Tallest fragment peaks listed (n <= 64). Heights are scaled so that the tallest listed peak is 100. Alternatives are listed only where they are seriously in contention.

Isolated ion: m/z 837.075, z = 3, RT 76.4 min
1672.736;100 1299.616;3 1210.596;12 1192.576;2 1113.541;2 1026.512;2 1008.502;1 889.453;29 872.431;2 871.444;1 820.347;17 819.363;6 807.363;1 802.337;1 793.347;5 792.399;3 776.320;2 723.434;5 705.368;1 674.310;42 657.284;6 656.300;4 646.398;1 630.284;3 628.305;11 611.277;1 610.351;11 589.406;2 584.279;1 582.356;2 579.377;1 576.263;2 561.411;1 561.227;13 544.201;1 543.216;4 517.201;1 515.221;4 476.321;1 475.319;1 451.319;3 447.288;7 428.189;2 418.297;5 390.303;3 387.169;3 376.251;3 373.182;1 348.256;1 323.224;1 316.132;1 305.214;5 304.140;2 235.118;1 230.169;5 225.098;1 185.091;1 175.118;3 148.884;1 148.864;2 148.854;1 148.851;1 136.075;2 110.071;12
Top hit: [TMTpro]-AAYLNMSEDPSHPSMALNTR (near certain, 99%)
Mods: a TMTpro tag on the N-terminus
Chemical formula: C100[13C]7H170N28[15N]2O35S2
Explained intensity: 58%
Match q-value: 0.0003
Protein match: Chromodomain-helicase-DNA-binding protein 4 (Chd4, Q6PDQ2)
Location: 1805-1824
Species: Mus musculus
Residues the ladder does not order: M6-D9, M15-T19
Assigned peaks: {"175.118": "y1", "705.368": "y6", "792.399": "y7", "889.453": "y8", "1026.512": "y9", "1113.541": "y10", "1210.596": "y11", "1672.736": "y15", "376.251": "b1", "447.288": "b2", "610.351": "b3", "723.434": "b4", "1299.616": "b9", "373.182": "y3-NH3", "871.444": "y8-H2O", "872.431": "y8-NH3", "1008.502": "y9-H2O", "1192.576": "y11-H2O", "348.256": "a1", "582.356": "a3", "185.091": "int PS", "225.098": "int SH", "235.118": "int HP", "316.132": "int PSM", "387.169": "int PSMA", "110.071": "immonium H", "136.075": "immonium Y", "305.214": "tag ion"}

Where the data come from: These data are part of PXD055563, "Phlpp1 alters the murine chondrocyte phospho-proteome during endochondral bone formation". Sample species: Mus musculus. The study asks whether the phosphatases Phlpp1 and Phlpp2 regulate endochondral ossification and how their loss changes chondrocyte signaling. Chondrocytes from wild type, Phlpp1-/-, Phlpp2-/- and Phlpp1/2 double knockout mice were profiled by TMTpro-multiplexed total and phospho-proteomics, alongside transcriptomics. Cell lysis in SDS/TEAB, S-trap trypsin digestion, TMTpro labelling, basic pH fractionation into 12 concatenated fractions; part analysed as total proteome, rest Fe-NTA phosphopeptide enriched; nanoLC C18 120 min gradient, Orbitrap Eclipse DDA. Recorded for this sample: material: chondrocytes; extract: total protein (unenriched); fraction: 02. Digestion enzyme: trypsin.